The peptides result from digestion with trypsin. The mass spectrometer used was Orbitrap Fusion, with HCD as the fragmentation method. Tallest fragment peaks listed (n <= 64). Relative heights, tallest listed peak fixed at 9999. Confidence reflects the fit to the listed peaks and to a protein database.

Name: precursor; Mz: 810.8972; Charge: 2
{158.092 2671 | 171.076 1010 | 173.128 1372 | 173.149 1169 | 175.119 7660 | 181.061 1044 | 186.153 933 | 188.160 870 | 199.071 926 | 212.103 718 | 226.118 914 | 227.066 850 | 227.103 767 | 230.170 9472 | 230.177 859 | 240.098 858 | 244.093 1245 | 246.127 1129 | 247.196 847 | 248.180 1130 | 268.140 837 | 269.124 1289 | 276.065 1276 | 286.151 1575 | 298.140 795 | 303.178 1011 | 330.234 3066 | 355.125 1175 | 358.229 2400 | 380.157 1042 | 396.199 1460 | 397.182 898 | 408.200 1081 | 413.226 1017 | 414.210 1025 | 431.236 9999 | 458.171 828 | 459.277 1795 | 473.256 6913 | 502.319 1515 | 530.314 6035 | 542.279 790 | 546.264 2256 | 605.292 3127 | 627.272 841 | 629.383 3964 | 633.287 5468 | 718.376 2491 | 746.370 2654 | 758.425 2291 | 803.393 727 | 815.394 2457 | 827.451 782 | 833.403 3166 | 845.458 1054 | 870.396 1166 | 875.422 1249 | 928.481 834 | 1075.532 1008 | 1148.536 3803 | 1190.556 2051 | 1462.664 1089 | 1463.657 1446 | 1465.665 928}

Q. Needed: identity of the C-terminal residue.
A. The residue is arginine (R).

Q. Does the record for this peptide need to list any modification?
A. Yes, a TMT 6/10/11-plex tag on the N-terminus and carbamidomethylation on C3.

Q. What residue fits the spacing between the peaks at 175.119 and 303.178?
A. Subtraction gives 128.059, which matches the residue mass of glutamine (Q) (128.059).

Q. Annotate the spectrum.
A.
158.092: y1-NH3
175.119: y1
230.170: whole tag
244.093: internal-DQ
276.065: internal-DC(cam)
286.151: y2-NH3
303.178: y2
330.234: a1
358.229: b1
413.226: y3-H2O
414.210: y3-NH3
431.236: y3
473.256: b2
546.264: y4
605.292: a3
633.287: b3
718.376: a4
746.370: b4
815.394: b5-H2O
833.403: b5
875.422: y7
928.481: b6-H2O
1075.532: b7
1148.536: y9
1190.556: b8

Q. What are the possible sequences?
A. (tmt)-QDC(cam)ISLEDQQR
How sure: firm, 99%

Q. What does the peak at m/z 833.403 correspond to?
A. Peak m/z 833.403 -> b5: the first 5 residues (QDCIS), charge 1+.